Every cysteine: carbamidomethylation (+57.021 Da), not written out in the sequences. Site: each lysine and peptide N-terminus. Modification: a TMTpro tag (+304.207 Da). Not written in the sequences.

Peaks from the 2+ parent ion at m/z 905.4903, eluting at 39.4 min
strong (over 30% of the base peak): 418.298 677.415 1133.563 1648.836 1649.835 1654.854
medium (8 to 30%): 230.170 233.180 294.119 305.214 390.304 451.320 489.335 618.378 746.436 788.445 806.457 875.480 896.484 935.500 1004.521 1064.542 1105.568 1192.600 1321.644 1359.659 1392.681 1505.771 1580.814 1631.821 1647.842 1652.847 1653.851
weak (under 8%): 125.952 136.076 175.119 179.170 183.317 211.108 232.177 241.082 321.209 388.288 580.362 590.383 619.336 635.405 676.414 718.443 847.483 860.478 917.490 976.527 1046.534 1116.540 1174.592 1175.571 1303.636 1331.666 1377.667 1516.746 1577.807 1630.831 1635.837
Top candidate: LAEQEEEPEK 0.99
Modified residues: only the fixed ones
Molecular formula: C66[13C]14H130N14[15N]4O28
Calculated mass: 1808.9653 Da
Precursor mass error: +0.4 ppm
Intensity explained: 63%
Protein: TBC1 domain family member 8 (Tbc1d8, Q9Z1A9)
Residues: 130-139
Organism: Mus musculus
Order not shown by the fragments: none
What each peak is: 677.415: y3, 1133.563: b7, 418.298: b1, 451.320: y1, 1004.521: b6, 1392.681: y9, 618.378: b3, 875.480: b5, 489.335: b2, 746.436: b4, 806.457: y4, 896.484: parent-H2O^2, 305.214: intact tag, 935.500: y5, 1359.659: b9, 1064.542: y6, 1105.568: a7, 390.304: a1, 1192.600: y7, 1321.644: y8, 788.445: y4-H2O, 1175.571: y7-NH3, 847.483: a5, 917.490: y5-H2O, 976.527: a6, 590.383: a3, 718.443: a4, 580.362: y2, 1303.636: y8-H2O, 1046.534: y6-H2O, 1331.666: a9, 1116.540: b7-NH3, 1174.592: y7-H2O

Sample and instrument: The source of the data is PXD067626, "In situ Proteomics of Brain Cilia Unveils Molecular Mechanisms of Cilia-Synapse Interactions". The biological source of the sample is Mus musculus. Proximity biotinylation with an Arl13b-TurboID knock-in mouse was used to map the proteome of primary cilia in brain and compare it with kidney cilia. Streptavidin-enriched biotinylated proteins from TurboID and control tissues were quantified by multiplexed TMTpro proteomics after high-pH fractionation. Sample conditions: extract: streptavidin-enriched biotinylated proteins; fraction: fraction 1. enzyme=trypsin. The spectra were recorded with HCD fragmentation.